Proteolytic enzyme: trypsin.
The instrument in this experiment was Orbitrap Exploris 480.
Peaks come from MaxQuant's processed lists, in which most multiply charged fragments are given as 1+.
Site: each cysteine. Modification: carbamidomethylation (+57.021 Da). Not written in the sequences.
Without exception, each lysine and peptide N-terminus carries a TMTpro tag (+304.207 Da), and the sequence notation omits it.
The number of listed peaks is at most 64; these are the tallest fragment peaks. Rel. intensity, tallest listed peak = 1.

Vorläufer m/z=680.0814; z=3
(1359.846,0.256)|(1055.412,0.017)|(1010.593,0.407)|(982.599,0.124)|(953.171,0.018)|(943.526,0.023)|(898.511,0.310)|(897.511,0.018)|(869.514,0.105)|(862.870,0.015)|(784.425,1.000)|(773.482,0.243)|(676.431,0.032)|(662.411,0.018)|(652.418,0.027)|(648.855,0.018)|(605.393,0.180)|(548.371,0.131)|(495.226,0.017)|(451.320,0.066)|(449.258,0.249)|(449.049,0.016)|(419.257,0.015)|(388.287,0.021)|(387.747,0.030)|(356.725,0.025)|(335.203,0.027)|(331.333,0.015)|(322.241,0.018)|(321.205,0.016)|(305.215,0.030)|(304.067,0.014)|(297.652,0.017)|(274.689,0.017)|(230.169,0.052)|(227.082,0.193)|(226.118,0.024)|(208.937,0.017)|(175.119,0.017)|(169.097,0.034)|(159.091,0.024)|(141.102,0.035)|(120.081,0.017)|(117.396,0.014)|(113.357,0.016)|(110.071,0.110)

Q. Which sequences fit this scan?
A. NLHDLLLAAPAGPK
Conf.: very high
Alternative assignments: none

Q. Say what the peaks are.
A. 110.071 [immonium H]; 141.102 [int(AP-CO)]; 169.097 [int(AP)]; 226.118 [int(PAG)]; 274.689 [y2²⁺]; 305.215 [cleaved tag]; 335.203 [b3²⁺]; 419.257 [b1]; 449.258 [b5²⁺]; 451.320 [y1]; 548.371 [y2]; 605.393 [y3]; 676.431 [y4]; 773.482 [y5]; 784.425 [b4]; 869.514 [a5]; 897.511 [b5]; 982.599 [a6]; 1010.593 [b6]

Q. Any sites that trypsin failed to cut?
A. The peptide contains none.

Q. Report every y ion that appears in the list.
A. y1, y2, y3, y4 and y5.

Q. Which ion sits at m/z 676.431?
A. The signal at m/z 676.431 corresponds to y4, namely the last 4 residues (AGPK), charge 1+.

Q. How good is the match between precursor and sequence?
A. The error is -0.4 ppm relative to the theoretical m/z of 680.0817.